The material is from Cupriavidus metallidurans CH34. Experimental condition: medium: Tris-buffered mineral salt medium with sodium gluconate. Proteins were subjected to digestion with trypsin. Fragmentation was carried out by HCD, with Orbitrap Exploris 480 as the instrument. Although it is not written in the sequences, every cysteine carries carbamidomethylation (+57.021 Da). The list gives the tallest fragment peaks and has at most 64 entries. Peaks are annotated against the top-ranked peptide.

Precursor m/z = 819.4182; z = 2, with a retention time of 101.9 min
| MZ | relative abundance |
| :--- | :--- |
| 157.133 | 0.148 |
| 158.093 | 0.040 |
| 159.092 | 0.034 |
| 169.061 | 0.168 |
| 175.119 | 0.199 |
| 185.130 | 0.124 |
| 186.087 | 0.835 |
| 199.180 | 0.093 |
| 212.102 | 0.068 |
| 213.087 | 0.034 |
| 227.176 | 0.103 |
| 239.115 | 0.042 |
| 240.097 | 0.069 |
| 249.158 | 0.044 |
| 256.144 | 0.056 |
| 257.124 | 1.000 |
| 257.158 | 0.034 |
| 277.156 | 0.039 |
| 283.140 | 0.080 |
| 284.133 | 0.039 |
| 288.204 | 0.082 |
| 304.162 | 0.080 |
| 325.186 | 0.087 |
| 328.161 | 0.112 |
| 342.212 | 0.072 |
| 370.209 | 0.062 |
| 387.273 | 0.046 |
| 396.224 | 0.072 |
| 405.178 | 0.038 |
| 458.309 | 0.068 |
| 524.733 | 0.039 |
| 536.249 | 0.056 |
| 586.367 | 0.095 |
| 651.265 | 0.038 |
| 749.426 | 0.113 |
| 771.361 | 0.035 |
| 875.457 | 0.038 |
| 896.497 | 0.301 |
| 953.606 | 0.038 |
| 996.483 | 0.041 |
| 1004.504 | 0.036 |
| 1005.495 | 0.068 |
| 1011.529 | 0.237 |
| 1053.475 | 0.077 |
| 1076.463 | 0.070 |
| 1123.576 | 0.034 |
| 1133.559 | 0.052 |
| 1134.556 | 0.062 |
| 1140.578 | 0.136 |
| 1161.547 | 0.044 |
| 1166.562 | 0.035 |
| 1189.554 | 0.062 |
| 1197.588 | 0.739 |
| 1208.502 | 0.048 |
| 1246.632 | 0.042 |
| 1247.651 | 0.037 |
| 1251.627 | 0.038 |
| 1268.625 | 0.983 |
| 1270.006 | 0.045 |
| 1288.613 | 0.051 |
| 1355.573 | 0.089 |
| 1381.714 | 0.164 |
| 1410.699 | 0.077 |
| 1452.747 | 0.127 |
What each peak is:
- 157.13: int(AI-CO)
- 158.09: a2
- 169.06: b2-NH3
- 175.12: y1
- 185.13: int(AI)
- 186.09: b2
- 239.12: b3-H2O
- 240.10: b3-NH3
- 257.12: b3
- 288.20: y2
- 342.21: a4
- 370.21: b4
- 387.27: y3
- 458.31: y4
- 586.37: y5
- 749.43: y6
- 896.50: y7
- 1011.53: y8
- 1140.58: y9
- 1197.59: y10
- 1268.63: y11
- 1381.71: y12
- 1452.75: y13
Peptide candidates:
  GQAIAGEDFYQAVLR | near certain
Calculated monoisotopic mass: 1636.8209 Da; Error: +0.6 ppm; Backbone bonds with an ion: 13 of 14; Source protein: Chalcone isomerase domain-containing protein (Rmet_0522, Q1LR18); Location: 172-186; Protein's organism: Cupriavidus metallidurans; Measured neutral mass: 1636.822 Da